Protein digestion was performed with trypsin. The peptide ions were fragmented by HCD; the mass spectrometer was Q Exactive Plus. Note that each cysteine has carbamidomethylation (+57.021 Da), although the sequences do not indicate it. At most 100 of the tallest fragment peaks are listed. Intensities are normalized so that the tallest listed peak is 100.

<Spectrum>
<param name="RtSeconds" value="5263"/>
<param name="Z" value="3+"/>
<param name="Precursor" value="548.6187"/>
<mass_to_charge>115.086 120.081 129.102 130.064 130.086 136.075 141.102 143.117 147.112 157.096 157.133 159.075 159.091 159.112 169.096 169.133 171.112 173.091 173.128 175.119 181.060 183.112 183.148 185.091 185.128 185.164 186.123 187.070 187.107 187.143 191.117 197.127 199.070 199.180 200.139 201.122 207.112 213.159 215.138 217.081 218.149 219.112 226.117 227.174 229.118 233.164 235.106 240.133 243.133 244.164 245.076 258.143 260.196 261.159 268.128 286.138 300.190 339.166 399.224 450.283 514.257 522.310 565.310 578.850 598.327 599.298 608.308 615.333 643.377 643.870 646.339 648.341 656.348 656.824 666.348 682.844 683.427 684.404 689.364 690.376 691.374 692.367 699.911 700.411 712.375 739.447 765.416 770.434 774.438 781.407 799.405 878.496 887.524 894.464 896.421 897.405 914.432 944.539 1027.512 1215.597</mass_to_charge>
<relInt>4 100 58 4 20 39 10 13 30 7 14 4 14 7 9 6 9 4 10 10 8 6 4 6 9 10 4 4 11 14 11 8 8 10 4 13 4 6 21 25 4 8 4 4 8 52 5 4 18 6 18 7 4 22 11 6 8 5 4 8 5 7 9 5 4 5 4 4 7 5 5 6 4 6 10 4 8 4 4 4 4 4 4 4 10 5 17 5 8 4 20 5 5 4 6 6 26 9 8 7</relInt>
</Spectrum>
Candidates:
1. FIAPSTIN(+0.98)SFDRFK | 99%
Formula: C77H114N18O22 | Calculated monoisotopic mass: 1642.8355 Da | Share of listed intensity explained: 41% | Order not shown by the fragments: F1-I2, S5-T6, R12-F13
Assignments:
147.112: y1 +K
450.283: y3 +RF
565.310: y4 +D
712.375: y5 +F
799.405: y6 +S
914.432: y7 +N(+0.98)
1027.512: y8 +I
514.257: y8²⁺
1215.597: y10 +ST
608.308: y10²⁺
656.824: y11²⁺ +P
261.159: b2 +FI
129.102: y1-H2O
130.086: y1-NH3
781.407: y6-H2O
896.421: y7-H2O
897.405: y7-NH3
599.298: y10-H2O²⁺
233.164: a2
268.128: int. PST-H2O
286.138: int. PST
399.224: int. PSTI
120.081: F immonium